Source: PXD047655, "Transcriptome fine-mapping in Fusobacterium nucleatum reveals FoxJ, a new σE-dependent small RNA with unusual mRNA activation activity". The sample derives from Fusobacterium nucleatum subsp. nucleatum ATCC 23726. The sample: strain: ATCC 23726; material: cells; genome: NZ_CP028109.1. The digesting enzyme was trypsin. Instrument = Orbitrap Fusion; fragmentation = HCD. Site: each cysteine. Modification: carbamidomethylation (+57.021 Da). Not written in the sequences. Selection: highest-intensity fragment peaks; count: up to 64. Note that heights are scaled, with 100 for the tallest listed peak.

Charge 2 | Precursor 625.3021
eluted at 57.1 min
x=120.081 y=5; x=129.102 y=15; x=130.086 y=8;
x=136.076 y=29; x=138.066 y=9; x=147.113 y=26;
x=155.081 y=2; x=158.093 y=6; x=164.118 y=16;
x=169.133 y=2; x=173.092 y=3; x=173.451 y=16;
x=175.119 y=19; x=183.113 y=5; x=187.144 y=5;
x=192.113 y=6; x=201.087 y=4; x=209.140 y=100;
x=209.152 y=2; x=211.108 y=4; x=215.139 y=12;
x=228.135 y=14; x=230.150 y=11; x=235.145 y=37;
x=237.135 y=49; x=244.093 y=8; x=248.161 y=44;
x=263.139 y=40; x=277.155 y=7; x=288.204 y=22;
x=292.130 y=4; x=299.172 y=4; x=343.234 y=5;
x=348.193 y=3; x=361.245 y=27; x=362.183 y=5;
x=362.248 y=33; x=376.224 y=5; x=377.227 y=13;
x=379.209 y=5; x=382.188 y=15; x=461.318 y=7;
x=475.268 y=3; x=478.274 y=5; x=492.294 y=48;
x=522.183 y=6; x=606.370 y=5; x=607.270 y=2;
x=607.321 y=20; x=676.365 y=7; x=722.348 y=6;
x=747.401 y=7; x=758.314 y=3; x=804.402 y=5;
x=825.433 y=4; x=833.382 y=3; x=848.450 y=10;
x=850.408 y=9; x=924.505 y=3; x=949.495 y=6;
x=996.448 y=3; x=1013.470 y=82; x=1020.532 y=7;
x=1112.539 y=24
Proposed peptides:
  HVYQDDIGFR [99%]
Mods: none
Precursor error: +0.7 ppm
Matched intensity: 58%
Bond coverage: 8 of 9
Protein match: Glycosyltransferase, group 2 family protein (HMPREF0397_0557, D5RBH2)
Species: Fusobacterium nucleatum
Neutral mass: 1248.590 Da
Order not shown by the fragments: G8-F9
Fragment matches:
120.081  imm. F
136.076  imm. Y
158.093  y1-NH3
175.119  y1
209.140  a2
235.145  VY-CO internal
237.135  b2
244.093  QD internal
263.139  VY internal
292.130  YQ internal
362.183  y3-NH3
379.209  y3
382.188  b3-H2O
475.268  y4-NH3
492.294  y4
522.183  YQDD internal
607.321  y5
722.348  y6
758.314  b6
833.382  y7-NH3
850.408  y7
996.448  y8-NH3
1013.470  y8
1112.539  y9